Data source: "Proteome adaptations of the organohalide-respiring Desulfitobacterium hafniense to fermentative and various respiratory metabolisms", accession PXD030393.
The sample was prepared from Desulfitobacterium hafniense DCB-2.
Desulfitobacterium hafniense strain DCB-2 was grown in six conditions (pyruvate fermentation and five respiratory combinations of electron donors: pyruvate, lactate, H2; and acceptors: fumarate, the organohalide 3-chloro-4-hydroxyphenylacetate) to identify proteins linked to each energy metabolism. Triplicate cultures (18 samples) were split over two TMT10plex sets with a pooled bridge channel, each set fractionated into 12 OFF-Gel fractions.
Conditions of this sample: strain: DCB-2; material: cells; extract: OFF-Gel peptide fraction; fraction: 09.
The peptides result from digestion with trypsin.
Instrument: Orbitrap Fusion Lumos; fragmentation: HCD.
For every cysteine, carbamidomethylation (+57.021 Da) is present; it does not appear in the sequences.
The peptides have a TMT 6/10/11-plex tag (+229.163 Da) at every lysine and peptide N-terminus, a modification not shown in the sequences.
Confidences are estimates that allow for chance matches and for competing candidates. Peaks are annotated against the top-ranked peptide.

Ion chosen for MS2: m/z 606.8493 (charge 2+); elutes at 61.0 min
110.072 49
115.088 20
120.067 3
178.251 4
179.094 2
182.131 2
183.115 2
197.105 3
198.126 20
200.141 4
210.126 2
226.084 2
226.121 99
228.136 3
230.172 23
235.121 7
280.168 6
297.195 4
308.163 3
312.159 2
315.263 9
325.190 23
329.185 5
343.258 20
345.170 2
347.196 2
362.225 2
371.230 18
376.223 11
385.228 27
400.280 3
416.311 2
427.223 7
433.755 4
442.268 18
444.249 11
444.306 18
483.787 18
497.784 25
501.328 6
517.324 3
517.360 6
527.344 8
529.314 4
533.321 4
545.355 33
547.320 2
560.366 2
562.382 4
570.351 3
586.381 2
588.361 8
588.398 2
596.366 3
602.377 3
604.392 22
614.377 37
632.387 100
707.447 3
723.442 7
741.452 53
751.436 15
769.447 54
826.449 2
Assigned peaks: {"y(1)": 120.067, "y(3)": 347.196, "y(4)": 444.249, "b(1)": 343.258, "b(2)": 444.306, "b(3)": 545.355, "b(4)": 632.387, "b(5)": 769.447, "b(5)++": 385.228, "b(6)++": 433.755, "b(7)++": 497.784, "b(8)++": 547.320, "y(3)-H2O": 329.185, "y(4)-NH3": 427.223, "b(3)-H2O": 527.344, "b(4)-H2O": 614.377, "b(5)-H2O": 751.436, "b(5)-H2O++": 376.223, "a(1)": 315.263, "a(2)": 416.311, "a(3)": 517.360, "a(4)": 604.392, "a(5)": 741.452, "int PQ-CO": 198.126, "int QV-CO": 200.141, "int PQ": 226.121, "int QV": 228.136, "int HP": 235.121, "int PQV": 325.190, "imm(H)": 110.072, "intact tag": 230.172}
Match: LTTSHPQVT (0.99)
Modified residues: only the fixed ones; Formula: C50[13C]4H90N13[15N]O17; Calculated mass: 1211.6713 Da; Share of listed intensity explained: 81%; Bonds covered: 8 of 8; Species: Desulfitobacterium hafniense; Precursor neutral mass: 1211.684 Da; Termini: one end was not made by the enzyme